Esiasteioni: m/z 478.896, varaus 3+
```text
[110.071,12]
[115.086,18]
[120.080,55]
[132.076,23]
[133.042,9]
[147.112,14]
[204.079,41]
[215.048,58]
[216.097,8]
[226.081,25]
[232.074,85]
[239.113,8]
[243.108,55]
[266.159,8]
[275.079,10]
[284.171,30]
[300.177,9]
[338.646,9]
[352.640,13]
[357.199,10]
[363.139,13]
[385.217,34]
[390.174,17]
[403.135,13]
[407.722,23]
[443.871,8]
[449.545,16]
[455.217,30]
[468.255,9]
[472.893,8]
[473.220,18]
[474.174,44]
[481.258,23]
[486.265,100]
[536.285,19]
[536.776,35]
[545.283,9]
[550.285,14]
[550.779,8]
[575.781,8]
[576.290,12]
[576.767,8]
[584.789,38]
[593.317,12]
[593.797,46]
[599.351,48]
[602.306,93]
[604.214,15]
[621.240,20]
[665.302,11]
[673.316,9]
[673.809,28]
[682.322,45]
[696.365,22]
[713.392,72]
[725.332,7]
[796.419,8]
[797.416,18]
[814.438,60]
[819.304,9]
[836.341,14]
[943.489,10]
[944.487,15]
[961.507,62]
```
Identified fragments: {"y1 +K": 147.11, "y2 +H": 284.17, "y3 +T": 385.22, "y4 +T": 486.27, "y5 +L": 599.35, "y5²⁺": 300.18, "y6 +N": 713.39, "y6²⁺": 357.20, "y7 +T": 814.44, "y7²⁺": 407.72, "y8 +F": 961.51, "y8²⁺": 481.26, "y9²⁺ +Q": 545.28, "y10²⁺ +N": 602.31, "y11²⁺ +C[Carbamidomethyl]": 682.32, "y11³⁺": 455.22, "b2 +AC[Carbamidomethyl]": 232.07, "b4 +NQ": 474.17, "b5 +F": 621.24, "y2-H2O": 266.16, "y4-H2O": 468.26, "y6-NH3": 696.37, "y7-NH3": 797.42, "y8-H2O": 943.49, "y8-NH3": 944.49, "y9-H2O²⁺": 536.29, "y9-NH3²⁺": 536.78, "y10-NH3²⁺": 593.80, "y11-H2O²⁺": 673.32, "y11-NH3²⁺": 673.81, "b5-NH3": 604.21, "b7-NH3": 819.30, "a2": 204.08, "precursor-H2O³⁺": 472.89, "precursor-NH3³⁺": 473.22, "int TN": 216.10, "int TH": 239.11, "int NQ": 243.11, "int C[Carbamidomethyl]N": 275.08, "int NQF": 390.17, "int C[Carbamidomethyl]NQ": 403.14, "Imm-H": 110.07, "Imm-F": 120.08, "Imm-C(cam)": 133.04}
Peptide call: AC[Carbamidomethyl]NQFTNLTTHK - 99%
Mods: carbamidomethylation on C2
Chemical formula: C60H95N19O20S
Bond coverage: 11 of 11
Neutral mass: 1433.666 Da
Order not fixed by the main ion series: none

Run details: Experimental condition: run type: standard. Precursor fragmentation: HCD. Source: synthetic peptides.